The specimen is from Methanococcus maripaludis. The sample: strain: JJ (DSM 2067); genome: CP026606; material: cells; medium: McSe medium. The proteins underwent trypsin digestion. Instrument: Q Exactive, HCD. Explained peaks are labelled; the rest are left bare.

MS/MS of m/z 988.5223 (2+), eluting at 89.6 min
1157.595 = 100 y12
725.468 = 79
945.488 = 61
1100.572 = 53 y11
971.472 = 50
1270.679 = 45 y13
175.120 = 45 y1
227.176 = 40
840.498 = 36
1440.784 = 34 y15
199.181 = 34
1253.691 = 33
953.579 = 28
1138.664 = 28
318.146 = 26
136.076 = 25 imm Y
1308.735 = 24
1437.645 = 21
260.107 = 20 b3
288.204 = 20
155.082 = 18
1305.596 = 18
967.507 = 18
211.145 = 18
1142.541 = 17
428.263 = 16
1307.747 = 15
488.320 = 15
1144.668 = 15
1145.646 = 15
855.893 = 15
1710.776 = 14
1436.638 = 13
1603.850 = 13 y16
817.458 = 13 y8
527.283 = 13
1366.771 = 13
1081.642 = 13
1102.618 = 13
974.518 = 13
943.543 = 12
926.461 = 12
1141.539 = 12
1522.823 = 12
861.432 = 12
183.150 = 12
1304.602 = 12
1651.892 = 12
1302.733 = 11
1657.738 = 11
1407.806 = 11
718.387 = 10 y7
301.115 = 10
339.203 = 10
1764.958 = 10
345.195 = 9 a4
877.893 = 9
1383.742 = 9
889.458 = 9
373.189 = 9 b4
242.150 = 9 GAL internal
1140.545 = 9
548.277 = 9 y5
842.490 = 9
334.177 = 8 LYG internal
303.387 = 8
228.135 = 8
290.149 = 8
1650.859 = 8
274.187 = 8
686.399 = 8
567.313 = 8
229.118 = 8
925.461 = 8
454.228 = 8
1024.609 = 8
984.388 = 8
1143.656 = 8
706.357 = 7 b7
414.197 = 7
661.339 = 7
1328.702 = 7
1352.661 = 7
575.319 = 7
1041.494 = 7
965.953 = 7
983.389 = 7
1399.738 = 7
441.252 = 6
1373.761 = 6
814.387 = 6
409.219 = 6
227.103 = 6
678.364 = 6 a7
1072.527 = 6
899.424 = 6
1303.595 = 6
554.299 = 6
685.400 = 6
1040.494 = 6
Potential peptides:
- MGALYGLLGPGEVGIATSNR (secure)
PTMs: none | Theoretical neutral mass: 1975.0197 Da | Backbone bonds with an ion: 10 of 19 | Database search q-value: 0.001 | Termini: one end was not made by the enzyme